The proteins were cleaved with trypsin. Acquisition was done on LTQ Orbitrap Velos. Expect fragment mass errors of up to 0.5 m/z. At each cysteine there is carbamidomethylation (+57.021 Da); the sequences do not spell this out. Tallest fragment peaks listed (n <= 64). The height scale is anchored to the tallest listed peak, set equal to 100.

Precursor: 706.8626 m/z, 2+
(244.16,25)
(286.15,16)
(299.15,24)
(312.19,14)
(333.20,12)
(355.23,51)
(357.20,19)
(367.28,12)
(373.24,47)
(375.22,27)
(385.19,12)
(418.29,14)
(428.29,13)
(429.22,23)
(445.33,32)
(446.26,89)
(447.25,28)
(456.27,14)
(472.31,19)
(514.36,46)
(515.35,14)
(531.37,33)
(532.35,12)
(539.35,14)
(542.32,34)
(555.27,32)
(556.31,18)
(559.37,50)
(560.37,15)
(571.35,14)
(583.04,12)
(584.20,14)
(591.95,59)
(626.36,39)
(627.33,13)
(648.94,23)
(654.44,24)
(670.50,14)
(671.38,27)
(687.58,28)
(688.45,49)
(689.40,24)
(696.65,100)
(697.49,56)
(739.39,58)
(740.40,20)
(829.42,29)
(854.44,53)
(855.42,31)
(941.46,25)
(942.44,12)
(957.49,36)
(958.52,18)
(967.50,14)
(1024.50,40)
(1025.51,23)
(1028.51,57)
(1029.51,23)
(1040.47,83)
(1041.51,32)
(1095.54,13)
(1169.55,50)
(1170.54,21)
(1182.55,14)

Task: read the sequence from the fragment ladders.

Neutral mass 1411.711 Da (precursor m/z 706.8626, 2+).

y fragments, read from the C-terminus, starting with one water and one proton (19.018):
y2 244.16: +225.14 = a gap that could be K/Q + P
y3 373.24: +129.08 = E
y4 472.31: +99.07 = V
y5 571.35: +99.04 = V
y7 829.42: +258.07 = maybe E + E
y8 957.49: +128.07 = K/Q
y9 1028.51: +71.02 = A
Difference between MH+ and the last y ion: 384.21 = unidentified residues

Stepping through the b ions from the N-terminus, beginning from a proton (1.007):
b? 286.15: +285.14 = a gap that could be E + R, or V + W
b? 385.19: +99.04 = V
b? 456.27: +71.08 = A
b? 584.20: +127.93 = K/Q
b? 941.46: +357.26 = unidentified residues
b? 1040.47: +99.01 = V
b? 1169.55: +129.08 = E
The last b ion falls 225.16 short of MH+ minus water, which corresponds to a gap that could be K/Q + P

Result: [gap 285.14]VA(K/Q)[gap 258.07]VVE[gap 225.14], incomplete where a mass is shown.

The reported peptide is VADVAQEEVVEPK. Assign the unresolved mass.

285.14 = VAD (calculated 285.132)
258.07 = EE (calculated 258.085)
225.14 = PK (calculated 225.148)
The peptide's calculated mass is 1411.719 Da.

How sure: 99%
Identified fragments:
m/z 244.16: y2
m/z 286.15: b3
m/z 357.20: a4
m/z 367.28: b4-H2O
m/z 373.24: y3
m/z 385.19: b4
m/z 428.29: a5
m/z 456.27: b5
m/z 472.31: y4
m/z 571.35: y5
m/z 584.20: b6
m/z 829.42: y7
m/z 941.46: b9
m/z 942.44: b9 isotope
m/z 957.49: y8
m/z 958.52: y8 isotope
m/z 1028.51: y9
m/z 1029.51: y9 isotope
m/z 1040.47: b10
m/z 1041.51: b10 isotope
m/z 1169.55: b11
m/z 1170.54: b11 isotope